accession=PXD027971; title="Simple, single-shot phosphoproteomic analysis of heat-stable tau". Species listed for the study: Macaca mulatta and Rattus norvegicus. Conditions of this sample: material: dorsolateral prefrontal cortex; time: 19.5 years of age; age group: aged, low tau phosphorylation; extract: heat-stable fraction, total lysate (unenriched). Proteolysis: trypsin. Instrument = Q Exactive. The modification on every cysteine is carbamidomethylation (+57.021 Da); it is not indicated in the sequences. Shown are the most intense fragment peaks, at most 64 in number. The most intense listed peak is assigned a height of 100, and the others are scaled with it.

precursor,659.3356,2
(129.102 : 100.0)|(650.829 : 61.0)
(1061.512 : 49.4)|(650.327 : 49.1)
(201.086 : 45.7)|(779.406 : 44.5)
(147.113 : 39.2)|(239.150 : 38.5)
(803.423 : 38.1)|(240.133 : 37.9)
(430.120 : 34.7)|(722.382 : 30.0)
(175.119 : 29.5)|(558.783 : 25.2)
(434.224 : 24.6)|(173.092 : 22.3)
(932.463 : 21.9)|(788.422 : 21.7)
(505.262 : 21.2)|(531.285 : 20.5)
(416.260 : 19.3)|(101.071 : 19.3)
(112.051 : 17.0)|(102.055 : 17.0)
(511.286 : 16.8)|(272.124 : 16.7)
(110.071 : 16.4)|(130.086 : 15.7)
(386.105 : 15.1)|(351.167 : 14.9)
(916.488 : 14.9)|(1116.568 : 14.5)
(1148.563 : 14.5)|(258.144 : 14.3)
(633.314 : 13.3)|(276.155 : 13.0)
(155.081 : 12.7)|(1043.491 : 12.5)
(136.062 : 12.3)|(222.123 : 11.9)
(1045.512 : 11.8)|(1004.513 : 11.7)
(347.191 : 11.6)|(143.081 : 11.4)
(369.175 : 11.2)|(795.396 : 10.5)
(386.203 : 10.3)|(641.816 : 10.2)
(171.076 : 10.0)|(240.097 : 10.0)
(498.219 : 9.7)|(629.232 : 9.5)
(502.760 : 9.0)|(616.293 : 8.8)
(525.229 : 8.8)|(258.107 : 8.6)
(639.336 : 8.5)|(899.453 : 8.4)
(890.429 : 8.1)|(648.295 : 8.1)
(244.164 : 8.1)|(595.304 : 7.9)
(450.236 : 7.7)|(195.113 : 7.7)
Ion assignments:
ion	m/z
y1 +K	147.113
y2 +E	276.155
y3 +A	347.191
y4 +S	434.224
y5 +A	505.262
y6 +Q	633.314
y8 +GL	803.423
y9 +E	932.463
y10 +E	1061.512
y11++ +K	595.304
b3 +QKE	386.203
y1-H2O	129.102
y1-NH3	130.086
y2-H2O	258.144
y6-NH3	616.293
y10-H2O	1043.491
b2-H2O	239.150
b2-NH3	240.133
b3-NH3	369.175
b4-NH3	498.219
b7-H2O	795.396
a1	101.071
precursor-H2O++	650.327
precursor-NH3++	650.829
internal AE-CO	173.092
internal AE	201.086
imm. E	102.055
Proposed sequence: QKEEGLQASAEK
How sure: 99%
Modified residues: none
Elemental formula: C54H92N16O22
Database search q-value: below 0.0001